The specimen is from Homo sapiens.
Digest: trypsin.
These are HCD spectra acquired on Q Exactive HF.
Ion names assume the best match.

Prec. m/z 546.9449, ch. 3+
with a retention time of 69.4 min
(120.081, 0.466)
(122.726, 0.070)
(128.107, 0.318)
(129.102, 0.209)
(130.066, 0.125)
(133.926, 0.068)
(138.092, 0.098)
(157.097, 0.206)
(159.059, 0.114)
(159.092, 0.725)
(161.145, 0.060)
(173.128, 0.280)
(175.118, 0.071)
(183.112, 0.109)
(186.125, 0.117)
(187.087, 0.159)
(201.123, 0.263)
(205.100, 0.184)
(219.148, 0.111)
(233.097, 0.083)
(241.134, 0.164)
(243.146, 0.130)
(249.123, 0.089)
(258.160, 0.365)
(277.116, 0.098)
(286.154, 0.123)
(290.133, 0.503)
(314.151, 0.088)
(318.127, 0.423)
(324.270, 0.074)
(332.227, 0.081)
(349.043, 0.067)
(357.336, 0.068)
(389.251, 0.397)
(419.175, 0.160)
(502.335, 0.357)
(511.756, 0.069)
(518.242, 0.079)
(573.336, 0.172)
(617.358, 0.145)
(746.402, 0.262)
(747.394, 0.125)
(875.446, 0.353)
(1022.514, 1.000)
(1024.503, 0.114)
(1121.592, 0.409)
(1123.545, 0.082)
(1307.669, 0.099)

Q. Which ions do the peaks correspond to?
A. {"120.081": "immonium F", "129.102": "y1-H2O", "159.092": "immonium W", "173.128": "a2", "183.112": "b2-H2O", "186.125": "internal-GK", "201.123": "b2", "205.100": "internal-TM-CO", "233.097": "internal-TM", "243.146": "internal-GGK", "249.123": "internal-FE-CO", "258.160": "internal-WV-CO", "277.116": "internal-FE", "286.154": "internal-WV", "290.133": "internal-MW-CO", "314.151": "b3-H2O", "318.127": "internal-MW", "332.227": "y3", "389.251": "y4", "419.175": "internal-TMW", "502.335": "y5", "511.756": "y9++", "518.242": "b4", "617.358": "y6", "746.402": "y7", "875.446": "y8", "1022.514": "y9", "1121.592": "y10", "1307.669": "y11"}

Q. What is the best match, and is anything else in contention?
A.
- VTMWVFEEDIGGKK [confident]